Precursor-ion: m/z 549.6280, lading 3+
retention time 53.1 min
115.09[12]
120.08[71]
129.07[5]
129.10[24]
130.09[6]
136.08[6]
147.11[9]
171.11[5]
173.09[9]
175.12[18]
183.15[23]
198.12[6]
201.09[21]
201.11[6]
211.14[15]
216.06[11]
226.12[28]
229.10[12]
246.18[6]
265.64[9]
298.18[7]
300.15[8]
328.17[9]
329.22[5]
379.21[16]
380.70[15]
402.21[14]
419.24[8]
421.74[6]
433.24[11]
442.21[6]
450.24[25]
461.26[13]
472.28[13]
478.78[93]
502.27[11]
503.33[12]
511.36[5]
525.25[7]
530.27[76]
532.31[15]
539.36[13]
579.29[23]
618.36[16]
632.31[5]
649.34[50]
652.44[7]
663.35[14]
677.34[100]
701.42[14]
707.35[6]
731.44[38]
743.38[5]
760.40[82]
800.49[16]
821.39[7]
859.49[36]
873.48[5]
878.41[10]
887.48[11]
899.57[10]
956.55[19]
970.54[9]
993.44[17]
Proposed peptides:
1. RSSAQFPLPMVNTAK (99%)
Molecular formula: C72H119N21O21S | Calculated mass: 1645.8610 Da | Error: +0.7 ppm | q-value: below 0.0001 | From protein: DUF2079 domain-containing protein (IGS65_007160, A0AAX1K143)
Peak annotations: 120.08 = imm(F), 129.10 = y(1)-18, 130.09 = y(1)-17, 147.11 = y(1), 265.64 = b(5)^2, 328.17 = internal-PMV, 380.70 = y(7)^2, 402.21 = b(4), 433.24 = y(4), 442.21 = internal-PMVN, 502.27 = a(5), 530.27 = b(5), 532.31 = y(5), 649.34 = a(6), 663.35 = y(6), 677.34 = b(6), 760.40 = y(7), 873.48 = y(8), 887.48 = b(8), 970.54 = y(9)

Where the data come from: Material from Streptococcus mutans serotype C was analysed. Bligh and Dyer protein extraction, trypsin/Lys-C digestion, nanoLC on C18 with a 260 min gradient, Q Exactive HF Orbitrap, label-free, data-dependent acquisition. Recorded for this sample: material: cytoplasmic membrane; medium: Terleckyj defined medium; genotype: srtA deletion. Proteolytic enzyme: trypsin. Tandem mass spectra were obtained on Q Exactive HF.